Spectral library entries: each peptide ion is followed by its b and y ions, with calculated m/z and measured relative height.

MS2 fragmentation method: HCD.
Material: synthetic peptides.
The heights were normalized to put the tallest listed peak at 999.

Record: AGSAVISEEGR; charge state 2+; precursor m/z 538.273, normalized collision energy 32
129.066 40 b_2
175.119 40 y_1
216.098 130 b_3
232.140 80 y_2
287.135 230 b_4
345.674 10 y_6^2
361.183 70 y_3
386.203 140 b_5
490.226 100 y_4
499.287 10 b_6
577.258 609 y_5
690.342 999 y_6
789.410 519 y_7
860.447 70 y_8
947.479 30 y_9
1004.501 10 y_10

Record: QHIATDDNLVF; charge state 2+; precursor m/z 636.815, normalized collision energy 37
166.086 709 y_1
265.155 320 y_2
266.125 450 b_2
333.664 30 b_6^2
379.209 589 b_3
391.177 60 b_7^2
450.246 240 b_4
551.294 140 b_5
607.309 30 y_5
666.321 120 b_6
781.348 330 b_7
895.390 999 b_8
1008.474 180 b_9

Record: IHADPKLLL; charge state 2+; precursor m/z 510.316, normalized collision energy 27
132.102 290 y_1
245.186 260 y_2
251.150 629 b_2
322.187 130 b_3
331.685 160 b_6^2
388.227 330 b_7^2
437.214 539 b_4
444.769 430 b_8^2
453.774 999 y_8^2
583.418 609 y_5
662.362 160 b_6
769.482 450 y_7
775.446 160 b_7

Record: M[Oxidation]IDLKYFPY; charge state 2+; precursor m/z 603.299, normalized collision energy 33
182.081 40 y_1
261.127 100 b_2
279.134 999 y_2
376.154 160 b_3
426.202 70 y_3
489.238 70 b_4
617.333 40 b_5
717.361 40 y_5
780.396 120 b_6
830.445 30 y_6
927.464 120 b_7
945.472 60 y_7
1058.556 10 y_8

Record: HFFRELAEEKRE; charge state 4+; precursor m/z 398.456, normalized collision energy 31
148.060 392 y_1
216.632 177 y_3^2
281.153 417 y_4^2
285.135 430 b_2
294.656 101 b_4^2
304.162 531 y_2
345.674 101 y_5^2
359.177 658 b_5^2
381.193 126 y_6^2
387.207 76 y_9^3
415.719 898 b_6^2
432.203 38 b_3
432.257 721 y_3
436.230 202 y_10^3
437.735 228 y_7^2
451.238 999 b_7^2
481.921 114 b_11^3
485.253 557 y_11^3
502.256 139 y_8^2
515.759 835 b_8^2
561.299 455 y_4
580.280 215 b_9^2
653.841 164 y_10^2
690.342 228 y_5
761.379 114 y_6
830.431 89 b_6
874.463 38 y_7
901.468 126 b_7
1030.510 38 b_8

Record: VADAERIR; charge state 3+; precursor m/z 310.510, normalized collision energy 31
171.113 30 b_2
175.119 320 y_1
222.656 140 y_3^2
287.177 20 y_4^2
288.203 70 y_2
322.696 999 y_5^2
380.209 310 y_6^2
415.728 909 y_7^2
644.384 10 y_5

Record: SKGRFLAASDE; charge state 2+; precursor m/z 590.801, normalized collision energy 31
148.060 519 y_1
216.134 160 b_2
263.087 629 y_2
350.119 340 y_3
380.727 150 b_7^2
416.245 390 b_8^2
421.157 140 y_4
429.257 40 b_4
459.761 320 b_9^2
492.194 100 y_5
517.275 999 b_10^2
547.285 70 y_10^2
576.325 70 b_5
689.409 310 b_6
760.446 509 b_7
831.484 649 b_8
918.516 300 b_9
965.469 420 y_9
1033.542 250 b_10

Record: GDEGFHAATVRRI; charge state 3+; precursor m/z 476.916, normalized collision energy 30
173.056 120 b_2
302.098 60 b_3
358.232 20 y_6^2
359.120 30 b_4
393.751 160 y_7^2
462.280 420 y_8^2
535.815 200 y_9^2
564.325 999 y_10^2
628.847 240 y_11^2

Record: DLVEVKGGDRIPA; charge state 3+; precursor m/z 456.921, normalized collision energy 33
187.108 350 y_2
229.118 999 b_2
300.192 20 y_3
328.187 90 b_3
407.233 529 y_8^2
456.293 130 y_4
456.767 320 y_9^2
521.288 170 y_10^2
570.822 440 y_11^2
571.320 270 y_5
627.364 20 y_12^2
628.341 70 y_6
685.363 629 y_7
813.458 180 y_8
912.526 70 y_9

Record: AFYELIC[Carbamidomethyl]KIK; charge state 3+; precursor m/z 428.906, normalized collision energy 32
147.113 360 y_1
219.113 340 b_2
260.197 240 y_2
274.665 30 y_4^2
331.207 70 y_5^2
382.176 50 b_3
387.749 150 y_6^2
388.292 290 y_3
452.270 110 y_7^2
511.219 40 b_4
533.802 330 y_8^2
548.323 999 y_4
607.336 50 y_9^2
661.407 669 y_5
774.491 879 y_6
903.533 460 y_7
1066.597 60 y_8

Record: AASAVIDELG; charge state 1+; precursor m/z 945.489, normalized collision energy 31
143.081 40 b_2
230.114 130 b_3
301.151 719 b_4
400.219 999 b_5
513.303 130 b_6
628.330 140 b_7
757.373 140 b_8

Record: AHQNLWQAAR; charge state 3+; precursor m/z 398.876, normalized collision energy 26
175.119 140 y_1
209.103 120 b_2
246.156 90 y_2
316.169 20 y_5^2
317.193 509 y_3
337.162 90 b_3
375.688 60 b_6^2
445.252 999 y_4
451.205 360 b_4
564.289 669 b_5
631.331 240 y_5
750.368 70 b_6